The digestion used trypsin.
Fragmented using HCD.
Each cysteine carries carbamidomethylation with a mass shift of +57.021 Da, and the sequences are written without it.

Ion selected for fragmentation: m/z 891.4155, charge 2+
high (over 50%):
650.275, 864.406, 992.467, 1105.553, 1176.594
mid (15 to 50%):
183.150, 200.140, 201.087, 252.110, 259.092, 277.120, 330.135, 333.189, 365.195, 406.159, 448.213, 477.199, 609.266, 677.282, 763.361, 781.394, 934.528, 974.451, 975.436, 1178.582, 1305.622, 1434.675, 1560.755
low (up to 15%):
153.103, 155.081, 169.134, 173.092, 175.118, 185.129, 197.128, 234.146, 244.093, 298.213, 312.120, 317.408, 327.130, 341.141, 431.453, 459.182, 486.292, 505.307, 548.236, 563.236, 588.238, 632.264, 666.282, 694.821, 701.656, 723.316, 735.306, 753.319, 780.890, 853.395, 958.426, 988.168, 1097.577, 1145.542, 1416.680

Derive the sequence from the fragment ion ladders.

Neutral precursor mass: 1780.816 Da, from m/z 891.4155 at charge 2+.

We read the y series from the C-terminus, starting from water plus a proton (19.018):
y1 175.118: +156.100 = R
y3 333.189: +158.071 = perhaps A + S, or G + T (order unknown)
y4 448.213: +115.024 = D
y5 563.236: +115.023 = D
y6 650.275: +87.039 = S
y7 763.361: +113.086 = L/I
y8 864.406: +101.045 = T
y9 992.467: +128.061 = Q
y10 1105.553: +113.086 = L/I
y11 1176.594: +71.041 = A
y12 1305.622: +129.028 = E
y13 1434.675: +129.053 = E
From the final y ion to the full peptide (MH+): 347.15 = a gap that this step does not resolve

The b ions, taken from the N-terminus, build up from a proton (1.007):
b2 201.087: +200.080 = perhaps A + E (order unknown)
b4 477.199: +276.112 = perhaps E + F (order unknown)
b6 677.282: +200.083 = perhaps A + E (order unknown)

Joining the ladders at b 201.087 and y 1434.675: 147.07 = F

The steps fix {200.080}FEEALQTLSDD{158.071}R, where a mass stands for residues that they leave open. Each L may be isoleucine.

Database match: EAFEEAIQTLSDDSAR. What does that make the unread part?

- EA: calculated 200.080, observed 200.080
- SA: calculated 158.069, observed 158.071
Whole peptide: calculated 1780.812 Da, measured 1780.816.

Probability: 99%
Interpreted peaks:
* 173.092 = a2
* 175.118 = y1
* 185.129 = internal AI
* 201.087 = b2
* 259.092 = internal EE
* 277.120 = internal FE
* 333.189 = y3
* 406.159 = internal FEE
* 448.213 = y4
* 477.199 = b4
* 563.236 = y5
* 588.238 = b5-H2O
* 632.264 = y6-H2O
* 650.275 = y6
* 677.282 = b6
* 763.361 = y7
* 864.406 = y8
* 974.451 = y9-H2O
* 975.436 = y9-NH3
* 992.467 = y9
* 1105.553 = y10
* 1176.594 = y11
* 1305.622 = y12
* 1434.675 = y13